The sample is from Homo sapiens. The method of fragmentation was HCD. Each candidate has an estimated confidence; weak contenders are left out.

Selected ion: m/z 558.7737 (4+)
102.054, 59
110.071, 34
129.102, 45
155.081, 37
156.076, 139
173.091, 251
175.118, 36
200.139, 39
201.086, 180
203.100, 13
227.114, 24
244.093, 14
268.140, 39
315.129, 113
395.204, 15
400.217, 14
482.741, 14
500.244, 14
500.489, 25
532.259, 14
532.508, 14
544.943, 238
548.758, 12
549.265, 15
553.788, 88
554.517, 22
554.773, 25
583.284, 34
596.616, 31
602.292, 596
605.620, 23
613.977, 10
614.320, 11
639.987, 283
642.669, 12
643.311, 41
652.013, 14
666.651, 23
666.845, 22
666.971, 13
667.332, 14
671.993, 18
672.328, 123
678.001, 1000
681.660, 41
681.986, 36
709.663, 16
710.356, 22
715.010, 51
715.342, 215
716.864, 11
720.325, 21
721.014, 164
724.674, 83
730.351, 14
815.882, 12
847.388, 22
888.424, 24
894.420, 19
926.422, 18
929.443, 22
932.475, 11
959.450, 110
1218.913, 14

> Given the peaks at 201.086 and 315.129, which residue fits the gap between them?
Observed 114.043, residue mass 114.043, matched to asparagine (N).

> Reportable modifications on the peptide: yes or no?
No, none to report.

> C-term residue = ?
Arginine, i.e. R.

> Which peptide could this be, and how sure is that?
1. AENIGDGRSPEFRENEQKR | secure

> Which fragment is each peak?
175.118 = y1; 553.788 = y8++; 710.356 = y11++; 544.943 = y13+++; 583.284 = y14+++; 602.292 = y15+++; 639.987 = y16+++; 678.001 = y17+++; 721.014 = y18+++; 201.086 = b2; 315.129 = b3; 715.342 = b13++; 894.420 = y15-NH3++; 173.091 = a2; 554.517 = prec-NH3++++; 244.093 = int EN; 500.244 = int NEQK; 102.054 = imm E

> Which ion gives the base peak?
m/z 678.001 is due to y17+++, that is, the last 17 residues (NIGDGRSPEFRENEQKR), charge 3+.